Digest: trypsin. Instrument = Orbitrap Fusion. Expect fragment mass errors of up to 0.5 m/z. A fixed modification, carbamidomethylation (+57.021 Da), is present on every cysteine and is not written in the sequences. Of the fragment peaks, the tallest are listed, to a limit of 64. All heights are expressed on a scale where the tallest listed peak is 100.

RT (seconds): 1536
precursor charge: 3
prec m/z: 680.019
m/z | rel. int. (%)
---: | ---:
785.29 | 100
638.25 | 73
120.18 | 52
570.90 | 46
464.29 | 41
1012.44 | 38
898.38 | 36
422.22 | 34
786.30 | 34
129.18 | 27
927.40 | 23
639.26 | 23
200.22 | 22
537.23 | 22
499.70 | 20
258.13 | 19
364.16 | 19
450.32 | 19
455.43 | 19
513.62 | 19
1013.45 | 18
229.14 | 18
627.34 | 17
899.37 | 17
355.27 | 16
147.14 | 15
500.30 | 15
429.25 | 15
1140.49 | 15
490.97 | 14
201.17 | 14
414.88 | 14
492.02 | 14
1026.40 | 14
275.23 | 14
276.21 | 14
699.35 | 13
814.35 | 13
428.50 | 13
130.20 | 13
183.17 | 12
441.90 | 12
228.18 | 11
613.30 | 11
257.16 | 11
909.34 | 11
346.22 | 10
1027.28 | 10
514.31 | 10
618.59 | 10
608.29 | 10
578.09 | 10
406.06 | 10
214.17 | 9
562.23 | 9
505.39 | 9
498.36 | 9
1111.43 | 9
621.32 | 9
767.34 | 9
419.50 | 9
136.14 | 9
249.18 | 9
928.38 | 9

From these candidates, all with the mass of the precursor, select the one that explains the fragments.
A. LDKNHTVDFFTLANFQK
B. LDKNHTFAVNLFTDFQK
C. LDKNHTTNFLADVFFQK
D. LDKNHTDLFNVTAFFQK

Answer: B
Matching b and y ions: 6 for A, 20 for B, 7 for C and 6 for D.

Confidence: firm, 99%
Ion assignments: 120.18 -> imm(F), 147.14 -> y1, 229.14 -> b2, 258.13 -> y2-NH3, 275.23 -> y2, 355.27 -> b6++, 422.22 -> y3, 464.29 -> b8++, 513.62 -> b9++, 537.23 -> y4, 570.90 -> b10++, 608.29 -> b5, 627.34 -> b11++, 638.25 -> y5, 639.26 -> y5 iso1, 767.34 -> y6-H2O, 785.29 -> y6, 786.30 -> y6 iso1, 898.38 -> y7, 899.37 -> y7 iso1, 927.40 -> b8, 928.38 -> b8 iso1, 1012.44 -> y8, 1013.45 -> y8 iso1, 1026.40 -> b9, 1027.28 -> b9 iso1, 1111.43 -> y9, 1140.49 -> b10